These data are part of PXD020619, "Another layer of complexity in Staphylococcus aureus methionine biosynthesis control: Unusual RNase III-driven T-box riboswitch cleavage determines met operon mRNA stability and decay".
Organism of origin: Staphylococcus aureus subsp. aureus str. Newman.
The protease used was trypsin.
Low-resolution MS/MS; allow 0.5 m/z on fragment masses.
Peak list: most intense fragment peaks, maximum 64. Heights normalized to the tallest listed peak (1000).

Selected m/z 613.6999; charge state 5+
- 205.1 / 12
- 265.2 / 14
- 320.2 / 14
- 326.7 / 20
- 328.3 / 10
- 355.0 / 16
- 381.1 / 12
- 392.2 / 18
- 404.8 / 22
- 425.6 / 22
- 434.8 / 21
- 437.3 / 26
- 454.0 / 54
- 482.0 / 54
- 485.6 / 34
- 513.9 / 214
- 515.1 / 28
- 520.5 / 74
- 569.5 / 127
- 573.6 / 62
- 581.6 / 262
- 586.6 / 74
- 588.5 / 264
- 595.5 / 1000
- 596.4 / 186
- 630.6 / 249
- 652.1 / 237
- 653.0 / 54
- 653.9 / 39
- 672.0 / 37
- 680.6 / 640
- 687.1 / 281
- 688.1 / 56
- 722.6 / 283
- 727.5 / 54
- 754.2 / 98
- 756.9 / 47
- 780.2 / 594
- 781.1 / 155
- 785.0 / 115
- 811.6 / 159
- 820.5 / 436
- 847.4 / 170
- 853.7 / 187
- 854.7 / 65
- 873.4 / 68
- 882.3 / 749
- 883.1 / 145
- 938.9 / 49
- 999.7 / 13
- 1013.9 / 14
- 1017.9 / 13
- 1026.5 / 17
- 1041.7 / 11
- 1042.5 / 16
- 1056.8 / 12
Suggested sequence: DRHENIGFGYIGFDALNYIVHHDSFK (near certain, 99%)
Calculated mass: 3063.4628 Da
Mass error: +0.1 ppm
Bonds covered: 9 of 25
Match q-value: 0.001
Protein's organism: Staphylococcus aureus
Stretches of unproven order: D1-N5, I6-G9, N17-K26
Ion assignments: {"b10++": 595.5, "y15++": 882.3, "y17+++ or b12++": 680.6, "y13++": 780.2, "y12++": 722.6, "y11++": 687.1, "y15+++": 588.5, "y10++": 630.6, "b11++ or b5": 652.1, "b9++": 513.9, "y14++": 853.7, "b15++": 847.4, "b14++ or b21+++": 811.6, "y14+++": 569.5, "b13++": 754.2, "b5++": 326.7}